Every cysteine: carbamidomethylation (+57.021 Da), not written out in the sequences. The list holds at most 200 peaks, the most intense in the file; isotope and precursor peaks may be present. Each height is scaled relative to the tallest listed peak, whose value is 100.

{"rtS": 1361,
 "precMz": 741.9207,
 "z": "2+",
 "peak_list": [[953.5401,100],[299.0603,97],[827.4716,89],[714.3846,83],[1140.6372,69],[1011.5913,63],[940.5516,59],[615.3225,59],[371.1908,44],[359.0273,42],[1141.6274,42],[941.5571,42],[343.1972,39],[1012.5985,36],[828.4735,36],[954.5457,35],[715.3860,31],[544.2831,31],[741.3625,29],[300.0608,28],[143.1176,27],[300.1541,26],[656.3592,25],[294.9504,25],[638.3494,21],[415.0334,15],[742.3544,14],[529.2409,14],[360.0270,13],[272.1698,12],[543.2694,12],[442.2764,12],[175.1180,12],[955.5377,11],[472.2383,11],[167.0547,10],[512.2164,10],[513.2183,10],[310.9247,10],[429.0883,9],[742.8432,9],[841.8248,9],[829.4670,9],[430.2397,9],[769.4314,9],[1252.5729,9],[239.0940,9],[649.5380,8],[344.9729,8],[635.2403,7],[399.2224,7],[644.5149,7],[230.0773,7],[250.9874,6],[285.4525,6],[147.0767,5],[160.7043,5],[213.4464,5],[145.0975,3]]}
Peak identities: 175.12 (y1 +R), 272.17 (y2 +P), 430.24 (y4 +GT), 544.28 (y5 +N), 615.32 (y6 +A), 714.38 (y7 +V), 827.47 (y8 +L), 940.55 (y9 +L), 1011.59 (y10 +A), 1140.64 (y11 +E), 343.20 (b3 +(ac)-TAK), 472.24 (b4 +E), 543.27 (b5 +A), 656.36 (b6 +L), 769.43 (b7 +L), 638.35 (b6-H2O), 715.39 (y7 isotope), 828.47 (y8 isotope), 941.56 (y9 isotope), 1012.60 (y10 isotope)
Sequences that fit:
1. (ac)-TAKEALLVANGTPR, probability 99%
Modifications: acetylation on the N-terminus | Share of listed intensity explained: 50% | Backbone bonds with an ion: 10 of 13 | Protein: Aldehyde dehydrogenase family 16 member A1 (ALDH16A1, Q8IZ83) | Residues: 411-424 | Species: Homo sapiens | Precursor neutral mass: 1481.827 Da

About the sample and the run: Taxon: Homo sapiens. Experimental condition: run type: fraction series; strain: Jurkat; material: cell lysate; extract: ubiquitinated peptides (COFRADIC enrichment); method: Q Exactive. Peptides were generated by digestion with trypsin. The peptide ions were fragmented by HCD.